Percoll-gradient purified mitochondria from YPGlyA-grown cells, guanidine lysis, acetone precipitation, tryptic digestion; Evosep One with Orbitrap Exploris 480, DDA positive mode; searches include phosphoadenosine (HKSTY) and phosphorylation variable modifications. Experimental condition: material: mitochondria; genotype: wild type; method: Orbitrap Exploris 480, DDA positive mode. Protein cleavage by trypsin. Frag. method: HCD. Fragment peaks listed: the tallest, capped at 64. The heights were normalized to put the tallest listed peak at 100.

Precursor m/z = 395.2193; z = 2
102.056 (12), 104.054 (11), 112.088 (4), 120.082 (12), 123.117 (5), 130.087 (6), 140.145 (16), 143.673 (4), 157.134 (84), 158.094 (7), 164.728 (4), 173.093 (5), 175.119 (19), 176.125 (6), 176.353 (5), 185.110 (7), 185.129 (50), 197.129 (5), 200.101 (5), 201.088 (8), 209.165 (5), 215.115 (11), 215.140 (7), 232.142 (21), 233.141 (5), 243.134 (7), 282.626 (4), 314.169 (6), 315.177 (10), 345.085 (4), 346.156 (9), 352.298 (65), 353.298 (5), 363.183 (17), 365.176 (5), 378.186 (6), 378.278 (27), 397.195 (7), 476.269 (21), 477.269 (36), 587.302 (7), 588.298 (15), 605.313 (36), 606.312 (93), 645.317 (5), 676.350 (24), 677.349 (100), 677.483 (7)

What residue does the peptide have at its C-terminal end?
R, that is, arginine.

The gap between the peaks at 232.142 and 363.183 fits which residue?
Here the gap is 131.041, a match for methionine (M) with its residue mass of 131.040.

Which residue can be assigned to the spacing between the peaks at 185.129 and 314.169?
Observed 129.040, residue mass 129.043, matched to glutamate (E).

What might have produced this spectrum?
LAELMGR (secure)

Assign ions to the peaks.
102.06 -> immonium E; 104.05 -> immonium M; 112.09 -> immonium R-NH3; 157.13 -> a2; 158.09 -> y1-NH3; 175.12 -> y1; 176.13 -> y1 M+1; 185.13 -> b2; 215.12 -> y2-NH3; 232.14 -> y2; 314.17 -> b3; 346.16 -> y3-NH3; 363.18 -> y3; 476.27 -> y4; 587.30 -> y5-H2O; 605.31 -> y5; 676.35 -> y6

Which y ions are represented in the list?
y1, y2, y3, y4, y5 and y6.

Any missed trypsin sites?
Zero.

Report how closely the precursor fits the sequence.
Error in ppm: +3.3 (calculated m/z 395.2180).